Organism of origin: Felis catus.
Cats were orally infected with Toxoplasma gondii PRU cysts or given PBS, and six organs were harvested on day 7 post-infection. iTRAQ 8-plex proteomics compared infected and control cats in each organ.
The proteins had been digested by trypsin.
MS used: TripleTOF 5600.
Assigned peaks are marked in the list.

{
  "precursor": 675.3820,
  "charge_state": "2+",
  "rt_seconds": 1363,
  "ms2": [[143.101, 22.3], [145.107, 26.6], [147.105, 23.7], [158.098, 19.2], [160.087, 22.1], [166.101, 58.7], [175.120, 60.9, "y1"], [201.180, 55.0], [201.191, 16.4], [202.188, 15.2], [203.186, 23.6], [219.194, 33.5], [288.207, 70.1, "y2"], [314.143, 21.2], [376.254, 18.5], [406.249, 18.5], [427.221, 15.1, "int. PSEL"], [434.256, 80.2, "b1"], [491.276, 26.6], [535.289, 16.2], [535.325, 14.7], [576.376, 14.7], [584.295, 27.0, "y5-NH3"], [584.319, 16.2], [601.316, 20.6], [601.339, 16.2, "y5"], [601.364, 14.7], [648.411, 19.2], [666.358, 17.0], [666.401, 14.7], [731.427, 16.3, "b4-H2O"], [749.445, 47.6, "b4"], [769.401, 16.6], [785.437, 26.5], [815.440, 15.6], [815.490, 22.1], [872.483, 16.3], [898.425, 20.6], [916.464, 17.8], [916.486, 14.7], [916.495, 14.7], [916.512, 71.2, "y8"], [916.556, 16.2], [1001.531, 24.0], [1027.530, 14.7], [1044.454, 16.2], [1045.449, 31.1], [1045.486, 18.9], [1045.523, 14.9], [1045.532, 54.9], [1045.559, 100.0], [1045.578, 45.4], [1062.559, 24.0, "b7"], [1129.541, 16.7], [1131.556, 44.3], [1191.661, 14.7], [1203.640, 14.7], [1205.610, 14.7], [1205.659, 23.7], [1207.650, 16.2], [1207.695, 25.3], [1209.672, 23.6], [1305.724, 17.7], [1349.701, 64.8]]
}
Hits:
1. (itraq8)-ETLTPSELR 95%
Mods: an iTRAQ 8-plex tag on the N-terminus
Theoretical neutral mass: 1348.7505 Da
Bonds covered: 4 of 8
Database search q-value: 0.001
Protein: S100/CaBP-9k-type calcium binding subdomain domain-containing protein (S100A14, A0ABI7WPL1)
Taxon: Felis catus
Neutral mass: 1348.749 Da